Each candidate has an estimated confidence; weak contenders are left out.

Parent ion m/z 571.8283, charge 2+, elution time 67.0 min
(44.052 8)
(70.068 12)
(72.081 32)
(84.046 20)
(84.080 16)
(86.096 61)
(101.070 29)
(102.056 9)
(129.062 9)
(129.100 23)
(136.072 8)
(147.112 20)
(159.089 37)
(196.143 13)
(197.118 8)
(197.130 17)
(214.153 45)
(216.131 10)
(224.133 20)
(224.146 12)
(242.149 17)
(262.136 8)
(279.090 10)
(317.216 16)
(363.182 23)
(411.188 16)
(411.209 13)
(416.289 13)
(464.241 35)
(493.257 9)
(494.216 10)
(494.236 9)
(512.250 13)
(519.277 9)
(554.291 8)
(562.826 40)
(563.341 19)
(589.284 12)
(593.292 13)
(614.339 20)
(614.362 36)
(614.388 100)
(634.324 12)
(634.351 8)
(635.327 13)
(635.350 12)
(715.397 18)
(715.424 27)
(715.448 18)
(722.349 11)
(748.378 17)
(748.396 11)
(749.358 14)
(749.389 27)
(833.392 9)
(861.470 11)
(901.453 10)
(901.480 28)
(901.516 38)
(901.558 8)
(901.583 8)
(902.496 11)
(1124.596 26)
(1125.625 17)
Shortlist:
1) QLWTPTVGLK - almost certain, 99%
Modified residues: none; Chemical formula: C54H87N13O14; Calculated monoisotopic mass: 1141.6495 Da; Precursor error: -6.6 ppm; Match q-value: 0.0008; Protein: L-arabinose isomerase (Lreu_0482, A5VIS6); Observed mass: 1141.642 Da
Annotation:
mz,ion
147.11,y1
317.22,y3
416.29,y4
614.39,y6
715.42,y7
901.52,y8
242.15,b2
129.10,y1-H2O
224.15,b2-H2O
411.21,b3-NH3
512.25,b4-NH3
101.07,a1
214.15,a2
562.83,p-H2O++
72.08,imm(V)
84.05,imm(Q-NH3)
84.08,imm(K-NH3)
86.10,imm(L/I)
Probable co-eluting peptide: SKDYVQELNGLTTDK/3 at m/z 570.96, with b2 216.13, y2 262.14, y3 363.18, b4 494.22, b5 593.29, y7 748.38, y8 861.47

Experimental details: Sample details: organism: Lactobacillus reuteri; strain: ATCC 23272; material: cell pellet; time: 60 h growth; medium: MRS broth, anaerobic. Digestion was done with trypsin. The mass spectrometer was TripleTOF 5600.